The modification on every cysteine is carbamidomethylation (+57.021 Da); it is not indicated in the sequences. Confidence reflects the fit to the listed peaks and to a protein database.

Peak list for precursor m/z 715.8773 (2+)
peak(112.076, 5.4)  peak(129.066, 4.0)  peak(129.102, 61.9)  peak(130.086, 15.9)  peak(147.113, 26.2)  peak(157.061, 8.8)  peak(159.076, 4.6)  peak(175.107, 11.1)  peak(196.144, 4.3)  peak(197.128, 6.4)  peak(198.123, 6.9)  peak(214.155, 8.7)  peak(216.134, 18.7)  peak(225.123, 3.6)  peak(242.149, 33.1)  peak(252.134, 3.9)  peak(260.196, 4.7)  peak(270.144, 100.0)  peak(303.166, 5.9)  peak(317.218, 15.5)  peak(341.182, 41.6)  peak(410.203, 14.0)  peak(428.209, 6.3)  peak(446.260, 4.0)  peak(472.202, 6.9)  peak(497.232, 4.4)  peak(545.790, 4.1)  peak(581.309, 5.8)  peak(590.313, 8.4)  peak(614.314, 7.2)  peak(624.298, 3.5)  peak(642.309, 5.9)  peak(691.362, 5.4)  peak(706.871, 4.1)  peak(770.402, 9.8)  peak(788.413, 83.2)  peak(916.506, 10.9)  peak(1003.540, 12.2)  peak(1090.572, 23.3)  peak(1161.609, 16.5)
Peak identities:
147.113 → y1 +K
260.196 → y2 +L
317.218 → y3 +G
446.260 → y4 +E
590.313 → y6 +GS
691.362 → y7 +T
788.413 → y8 +P
916.506 → y9 +K
1003.540 → y10 +S
1090.572 → y11 +S
545.790 → y11^2
1161.609 → y12 +A
581.309 → y12^2
157.061 → b1 +[Formyl]-Q
270.144 → b2 +I
341.182 → b3 +A
428.209 → b4 +S
129.102 → y1-H2O
130.086 → y1-NH3
770.402 → y8-H2O
252.134 → b2-H2O
410.203 → b4-H2O
497.232 → b5-H2O
129.066 → a1
242.149 → a2
706.871 → precursor-H2O^2
159.076 → AS internal
198.123 → SK-H2O internal
216.134 → SK internal
303.166 → SSK internal
472.202 → PTGSE internal
Peptide: [Formyl]-QIASSKPTGSEGLK [0.90]
Modifications: formylation on the N-terminus
Chemical formula: C60H103N17O23
Monoisotopic mass: 1429.7413 Da
Mass error: -0.9 ppm
Intensity explained: 91%
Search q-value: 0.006

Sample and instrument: The digesting enzyme was trypsin. The mass spectrometer used for acquisition was Q Exactive.